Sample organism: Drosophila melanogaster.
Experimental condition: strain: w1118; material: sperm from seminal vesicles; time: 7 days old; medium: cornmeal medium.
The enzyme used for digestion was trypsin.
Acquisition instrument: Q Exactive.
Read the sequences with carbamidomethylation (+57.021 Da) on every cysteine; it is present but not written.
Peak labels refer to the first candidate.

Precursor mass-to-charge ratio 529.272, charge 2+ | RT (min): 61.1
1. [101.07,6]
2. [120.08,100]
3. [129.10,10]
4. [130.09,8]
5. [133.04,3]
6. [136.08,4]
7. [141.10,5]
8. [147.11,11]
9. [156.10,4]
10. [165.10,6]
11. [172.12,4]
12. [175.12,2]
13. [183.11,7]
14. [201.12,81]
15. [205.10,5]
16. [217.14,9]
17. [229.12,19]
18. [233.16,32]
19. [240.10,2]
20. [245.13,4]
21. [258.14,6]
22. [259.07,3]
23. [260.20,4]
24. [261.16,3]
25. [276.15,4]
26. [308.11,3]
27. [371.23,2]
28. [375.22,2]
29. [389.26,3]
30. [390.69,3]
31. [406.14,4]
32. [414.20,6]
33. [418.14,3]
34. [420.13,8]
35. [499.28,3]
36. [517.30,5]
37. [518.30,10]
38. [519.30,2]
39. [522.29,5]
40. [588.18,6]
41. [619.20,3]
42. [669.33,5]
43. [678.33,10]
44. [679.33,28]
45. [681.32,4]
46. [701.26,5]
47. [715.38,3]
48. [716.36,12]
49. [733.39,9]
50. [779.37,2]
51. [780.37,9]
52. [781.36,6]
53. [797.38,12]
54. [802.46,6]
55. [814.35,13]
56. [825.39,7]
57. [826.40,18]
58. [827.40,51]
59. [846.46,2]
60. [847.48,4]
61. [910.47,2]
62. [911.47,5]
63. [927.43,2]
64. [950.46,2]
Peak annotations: Q immonium at 101.07, F immonium at 120.08, y1-18 at 129.10, y1-17 at 130.09, y1 at 147.11, a2 at 233.16, y2-18 at 258.14, b2 at 261.16, y2 at 276.15, y3 at 375.22, y4 at 522.29, y5 at 669.33, y6-64 at 733.39, y6-18 at 779.37, y6-17 at 780.37, y6 at 797.38, y7 at 910.47
Top hit: FLQM[Oxidation]FVEK - confident
Modified residues: oxidation on M4; Formula: C50H76N10O13S; Cleavages seen: 7 of 7; Protein match: Trehalase (Trehl, A1ZAE9); Taxon: Drosophila melanogaster; Measured neutral mass: 1056.529 Da; Residues whose order the peaks leave open: none